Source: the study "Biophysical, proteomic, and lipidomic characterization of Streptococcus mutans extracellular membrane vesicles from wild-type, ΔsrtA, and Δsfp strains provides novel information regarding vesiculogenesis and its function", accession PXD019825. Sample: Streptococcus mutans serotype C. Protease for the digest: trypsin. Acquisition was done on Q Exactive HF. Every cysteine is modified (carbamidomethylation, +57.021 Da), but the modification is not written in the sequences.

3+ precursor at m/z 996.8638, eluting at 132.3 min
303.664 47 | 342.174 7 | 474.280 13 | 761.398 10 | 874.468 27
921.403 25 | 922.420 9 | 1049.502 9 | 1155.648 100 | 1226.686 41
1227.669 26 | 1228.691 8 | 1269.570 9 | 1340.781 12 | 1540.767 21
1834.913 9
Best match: IMREEFDKIGAVEMLAPALLTADLWR (confidence 90%)
Modifications: none; Error: +2.8 ppm; Share of listed intensity explained: 60%; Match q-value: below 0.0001; Source protein: Proline--tRNA ligase (proS, Q8DSJ9); Residues: 56-81; Protein's organism: Streptococcus mutans; Observed mass: 2987.570 Da
Marked peaks:
mz,ion
474.280,y(3)
761.398,y(6)
874.468,y(7)
921.403,b(7)
1049.502,b(8)
1155.648,y(10)
1226.686,y(11)